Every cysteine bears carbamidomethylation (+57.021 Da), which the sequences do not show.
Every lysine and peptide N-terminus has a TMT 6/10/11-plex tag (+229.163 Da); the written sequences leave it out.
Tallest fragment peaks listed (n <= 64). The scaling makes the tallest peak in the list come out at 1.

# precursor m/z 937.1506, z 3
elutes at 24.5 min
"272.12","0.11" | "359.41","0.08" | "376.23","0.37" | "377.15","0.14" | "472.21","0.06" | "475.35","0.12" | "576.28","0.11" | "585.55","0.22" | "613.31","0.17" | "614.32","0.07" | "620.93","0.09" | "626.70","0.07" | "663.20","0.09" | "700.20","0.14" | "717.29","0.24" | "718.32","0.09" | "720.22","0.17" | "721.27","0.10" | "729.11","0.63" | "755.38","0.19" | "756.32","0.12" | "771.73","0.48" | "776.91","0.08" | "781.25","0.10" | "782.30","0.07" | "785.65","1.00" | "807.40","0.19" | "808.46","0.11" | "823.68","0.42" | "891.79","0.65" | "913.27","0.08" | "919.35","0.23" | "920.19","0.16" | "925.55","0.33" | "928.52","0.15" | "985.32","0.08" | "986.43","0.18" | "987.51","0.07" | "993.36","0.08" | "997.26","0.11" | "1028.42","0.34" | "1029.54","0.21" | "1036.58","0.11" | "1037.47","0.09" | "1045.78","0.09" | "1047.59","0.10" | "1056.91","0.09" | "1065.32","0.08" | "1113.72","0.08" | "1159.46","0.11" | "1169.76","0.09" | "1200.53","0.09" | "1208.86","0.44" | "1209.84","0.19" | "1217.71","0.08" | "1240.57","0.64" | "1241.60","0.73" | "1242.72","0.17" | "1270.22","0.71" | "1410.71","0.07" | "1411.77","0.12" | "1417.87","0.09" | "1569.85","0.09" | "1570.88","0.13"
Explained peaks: 272.12 -> y_2 +PR | 472.21 -> y_4 +AE | 755.38 -> y_7 +GII | 1028.42 -> y_9 +SW | 1240.57 -> y_11 +PD | 620.93 -> y_11++ | 1410.71 -> y_13 +GL | 717.29 -> b_4 | 359.41 -> b_4++ | 986.43 -> b_7 +TPA | 729.11 -> b_12++ | 1569.85 -> b_13 +L | 785.65 -> b_13++ | 891.79 -> b_15++ +PD | 1056.91 -> b_18++ +SWG | 1169.76 -> b_20++ +II | 700.20 -> b_11++ or b_4-NH3 | 718.32 -> b_4 isotope | 756.32 -> y_7 isotope | 1029.54 -> y_9 isotope
Interpretation: RESN[Deamidated]TPAPSTQGLPDSWGIIAEPR
Confidence in the match: fairly high
Alternative assignments: none
PTMs: deamidation on N4 | Formula: C119[13C]4H194N33[15N]O41 | Calculated monoisotopic mass: 2808.4245 Da | Mass error: +1.9 ppm | Intensity explained: 40% | Protein: Insulin receptor substrate 4 (IRS4, O14654) | Position in protein: 929-952 | Protein's organism: Homo sapiens | Precursor neutral mass: 2808.430 Da | Stretches of unproven order: R1-N4, T5-A7, P8-Q11, P14-D15, S16-W17, A21-E22, P23-R24

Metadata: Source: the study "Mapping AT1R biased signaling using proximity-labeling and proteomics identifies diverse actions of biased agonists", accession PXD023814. This one is from Homo sapiens. Experimental condition: material: cells (streptavidin-enriched proximity-labeled proteins); genotype: doxycycline-inducible AT1R-APEX overexpression; extract: biotin-streptavidin enrichment; method: TMT multiplexed labeling, Orbitrap. The proteins were cleaved with trypsin. Precursor fragmentation: CID. Fragment masses are of low resolution, good to about 0.5 m/z.